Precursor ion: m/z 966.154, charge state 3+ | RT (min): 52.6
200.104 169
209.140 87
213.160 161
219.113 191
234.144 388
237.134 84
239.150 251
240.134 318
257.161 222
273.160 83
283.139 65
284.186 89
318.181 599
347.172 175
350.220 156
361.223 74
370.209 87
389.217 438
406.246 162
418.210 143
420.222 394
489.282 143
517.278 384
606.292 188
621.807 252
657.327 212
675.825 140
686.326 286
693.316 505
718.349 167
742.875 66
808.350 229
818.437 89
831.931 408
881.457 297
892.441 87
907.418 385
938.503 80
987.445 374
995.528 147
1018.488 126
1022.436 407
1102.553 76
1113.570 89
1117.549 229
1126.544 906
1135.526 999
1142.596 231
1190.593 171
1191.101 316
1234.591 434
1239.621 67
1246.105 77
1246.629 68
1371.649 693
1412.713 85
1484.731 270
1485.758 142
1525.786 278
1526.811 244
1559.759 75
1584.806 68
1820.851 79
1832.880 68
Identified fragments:
234.14 y2
420.22 y3
606.29 y5
693.32 y6
808.35 y7
907.42 y8
1022.44 y9
1135.53 y10
1234.59 y11
1371.65 y12
686.33 y12^2
1484.73 y13
742.88 y13^2
892.44 y16^2
1126.54 y21^2
1190.59 y22^2
318.18 b3
389.22 b4
517.28 b5
1113.57 b11
621.81 b12^2
657.33 b13^2
1412.71 b14
1525.79 b15
831.93 b16^2
881.46 b17^2
995.53 b19^2
1102.55 b21^2
1117.55 y21-18^2
1246.11 y23-17^2
361.22 a4
489.28 a5
200.10 internal AQ
209.14 internal HV-28
213.16 internal VL
219.11 internal AF
237.13 internal HV
257.16 internal QK
283.14 internal PNA
347.17 internal FAQ
350.22 internal VLH
418.21 internal AFAQ
1191.10 y22^2 iso1
Call: VAFAQKPNAADEAVLHVIDVDSGEWSK (almost certain, 99%)
Chemical formula: C129H198N34O42; Share of listed intensity explained: 80%; Bond coverage: 18 of 26; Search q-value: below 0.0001; From protein: prolyl oligopeptidase (pep, Q1DAS8); Position in protein: 135-161; Protein's organism: Myxococcus xanthus; Observed mass: 2895.440 Da; Stretches of unproven order: V1-F3, P7-D11, G23-E24, S26-K27

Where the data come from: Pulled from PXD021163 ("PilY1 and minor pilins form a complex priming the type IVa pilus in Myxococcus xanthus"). Sample species: Myxococcus xanthus DK 1622. Sample conditions: strain: DK1622 derivative. Proteins were subjected to digestion with trypsin. The spectra were recorded on Q Exactive.